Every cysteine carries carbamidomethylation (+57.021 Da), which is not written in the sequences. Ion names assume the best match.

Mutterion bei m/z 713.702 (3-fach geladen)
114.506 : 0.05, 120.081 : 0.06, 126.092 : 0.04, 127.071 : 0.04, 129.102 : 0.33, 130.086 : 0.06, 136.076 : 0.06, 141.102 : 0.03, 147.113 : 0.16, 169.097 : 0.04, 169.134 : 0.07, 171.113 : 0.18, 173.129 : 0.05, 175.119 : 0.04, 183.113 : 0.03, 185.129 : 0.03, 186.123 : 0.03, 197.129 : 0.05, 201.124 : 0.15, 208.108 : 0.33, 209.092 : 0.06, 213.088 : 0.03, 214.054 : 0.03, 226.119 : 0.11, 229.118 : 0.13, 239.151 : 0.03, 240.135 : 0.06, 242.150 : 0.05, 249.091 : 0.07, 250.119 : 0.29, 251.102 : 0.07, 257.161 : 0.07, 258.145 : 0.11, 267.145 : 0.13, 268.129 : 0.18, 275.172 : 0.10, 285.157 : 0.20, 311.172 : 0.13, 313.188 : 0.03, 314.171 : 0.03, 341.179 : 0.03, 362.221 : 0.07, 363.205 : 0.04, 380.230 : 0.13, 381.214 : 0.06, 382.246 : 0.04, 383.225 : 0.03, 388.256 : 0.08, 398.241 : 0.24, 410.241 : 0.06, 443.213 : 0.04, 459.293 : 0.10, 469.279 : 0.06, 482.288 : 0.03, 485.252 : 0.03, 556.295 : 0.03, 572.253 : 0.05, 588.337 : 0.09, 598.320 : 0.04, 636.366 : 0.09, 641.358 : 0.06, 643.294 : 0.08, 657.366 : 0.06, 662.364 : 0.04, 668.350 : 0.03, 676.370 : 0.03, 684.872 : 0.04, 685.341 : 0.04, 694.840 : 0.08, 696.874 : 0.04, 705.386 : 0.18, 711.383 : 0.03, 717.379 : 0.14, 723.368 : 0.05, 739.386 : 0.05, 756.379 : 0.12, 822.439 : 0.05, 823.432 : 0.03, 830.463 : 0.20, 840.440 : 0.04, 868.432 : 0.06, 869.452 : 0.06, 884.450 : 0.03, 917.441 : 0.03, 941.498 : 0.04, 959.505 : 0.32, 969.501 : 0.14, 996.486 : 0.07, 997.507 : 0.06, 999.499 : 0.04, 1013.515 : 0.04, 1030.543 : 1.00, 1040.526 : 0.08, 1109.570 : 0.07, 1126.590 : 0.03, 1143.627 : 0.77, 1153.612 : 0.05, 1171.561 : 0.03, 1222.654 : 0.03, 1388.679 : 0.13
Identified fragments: 175.119 y1, 249.091 b2, 482.288 y4, 668.350 y6, 739.386 y7, 868.432 y8, 917.441 b9, 996.486 y9, 1013.515 b10-NH3, 1109.570 y10, 1126.590 b11-NH3, 1143.627 b11, 1222.654 y11
Match: TM[+15.9949]IQSPSGVILQEAADVHAR
How sure: low, 40%
Measured neutral mass: 2138.084 Da

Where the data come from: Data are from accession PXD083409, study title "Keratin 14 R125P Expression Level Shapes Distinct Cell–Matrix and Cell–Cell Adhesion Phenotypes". Derived from Homo sapiens. Cells grown 72 h, crosslinked with DTBP, lysed in RIPA, cell bodies washed off, adhesion complexes scraped, acetone-precipitated, in-gel trypsin digested; nanoLC-MS/MS (UltiMate 3000, Q Exactive HF, 60 min gradient), Mascot/Scaffold spectral counting. Recorded for this sample: material: integrin adhesion complexes from keratinocytes; time: 72 h culture; extract: DTBP-crosslinked integrin adhesion complex isolation, in-gel trypsin digestion. Cleavage enzyme: trypsin. Instrument = Q Exactive HF.